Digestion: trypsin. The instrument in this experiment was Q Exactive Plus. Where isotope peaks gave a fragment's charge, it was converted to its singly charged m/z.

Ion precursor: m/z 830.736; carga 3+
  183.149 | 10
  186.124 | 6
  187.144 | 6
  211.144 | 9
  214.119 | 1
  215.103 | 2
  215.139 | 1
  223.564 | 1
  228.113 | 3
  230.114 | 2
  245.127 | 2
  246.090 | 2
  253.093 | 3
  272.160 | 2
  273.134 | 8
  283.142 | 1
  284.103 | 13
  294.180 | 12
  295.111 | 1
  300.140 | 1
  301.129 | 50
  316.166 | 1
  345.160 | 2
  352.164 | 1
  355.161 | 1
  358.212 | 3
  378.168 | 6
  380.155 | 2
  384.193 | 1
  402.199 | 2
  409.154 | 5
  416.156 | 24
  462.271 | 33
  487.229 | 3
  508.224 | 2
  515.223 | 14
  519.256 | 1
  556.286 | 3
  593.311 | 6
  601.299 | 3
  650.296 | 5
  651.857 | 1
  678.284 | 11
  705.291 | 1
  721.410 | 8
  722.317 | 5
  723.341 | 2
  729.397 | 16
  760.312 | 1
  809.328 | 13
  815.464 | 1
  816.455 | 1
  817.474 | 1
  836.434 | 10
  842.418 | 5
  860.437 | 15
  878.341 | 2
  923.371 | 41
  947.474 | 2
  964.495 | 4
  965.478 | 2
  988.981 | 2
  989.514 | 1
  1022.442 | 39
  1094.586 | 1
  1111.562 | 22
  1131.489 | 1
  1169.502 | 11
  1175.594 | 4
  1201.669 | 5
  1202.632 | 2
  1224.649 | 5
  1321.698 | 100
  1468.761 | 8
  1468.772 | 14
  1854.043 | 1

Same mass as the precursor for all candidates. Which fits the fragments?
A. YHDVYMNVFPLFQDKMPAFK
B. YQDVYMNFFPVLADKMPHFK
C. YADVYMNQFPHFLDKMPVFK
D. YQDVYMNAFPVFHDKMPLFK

Candidate A, YHDVYMNVFPLFQDKMPAFK. Matching b and y ions: 19 for A, 1 for B, 1 for C and 1 for D.

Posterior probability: 99%
Peaks accounted for: 183.149 (int. PL-CO) | 186.124 (int. NV-CO) | 211.144 (int. PL) | 214.119 (int. NV) | 215.103 (int. DV) | 245.127 (int. FP) | 246.090 (int. MN) | 253.093 (int. HD) | 273.134 (a2) | 294.180 (y2) | 295.111 (int. YM) | 300.140 (int. MPA) | 301.129 (b2) | 316.166 (int. PAF) | 345.160 (int. MNV) | 352.164 (int. HDV) | 358.212 (int. FPL) | 378.168 (int. DVY) | 409.154 (int. YMN) | 416.156 (b3) | 462.271 (y4) | 487.229 (a4) | 508.224 (int. VYMN) | 515.223 (b4) | 519.256 (int. FQDK) | 556.286 (y9++) | 593.311 (y5) | 601.299 (int. PLFQD) | 650.296 (a5) | 678.284 (b5) | 721.410 (y6) | 729.397 (int. PLFQDK) | 809.328 (b6) | 836.434 (y7) | 923.371 (b7) | 947.474 (y8-NH3) | 964.495 (y8) | 1022.442 (b8) | 1111.562 (y9) | 1169.502 (b9) | 1224.649 (y10) | 1321.698 (y11) | 1468.761 (y12)